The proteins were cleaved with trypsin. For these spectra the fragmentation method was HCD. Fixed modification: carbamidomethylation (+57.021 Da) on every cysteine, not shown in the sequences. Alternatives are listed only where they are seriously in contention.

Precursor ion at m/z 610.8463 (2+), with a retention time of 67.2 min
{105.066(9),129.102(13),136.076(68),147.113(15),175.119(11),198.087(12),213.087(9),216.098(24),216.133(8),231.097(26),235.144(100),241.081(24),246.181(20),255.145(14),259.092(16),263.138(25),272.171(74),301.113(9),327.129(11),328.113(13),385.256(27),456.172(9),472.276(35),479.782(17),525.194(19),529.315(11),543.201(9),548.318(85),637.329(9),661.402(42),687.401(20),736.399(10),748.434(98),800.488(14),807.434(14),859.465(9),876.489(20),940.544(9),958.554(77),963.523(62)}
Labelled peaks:
y1 +K: 147.113
y2 +V: 246.181
y4 +PE: 472.276
y6 +SK: 687.401
y7 +L: 800.488
y9 +GT: 958.554
y9^2: 479.782
y10^2 +V: 529.315
b2 +YV: 263.138
y1-H2O: 129.102
y9-H2O: 940.544
a2: 235.144
imm. Y: 136.076
Assignment: YVGTLSKPEVK, 99%
Modifications: none
Chemical formula: C56H93N13O17
Theoretical neutral mass: 1219.6812 Da
Matched intensity: 39%
Observed mass: 1219.678 Da
Cleavage: one end was not made by the enzyme
Order taken from the database: G3-T4, S6-K7, P8-E9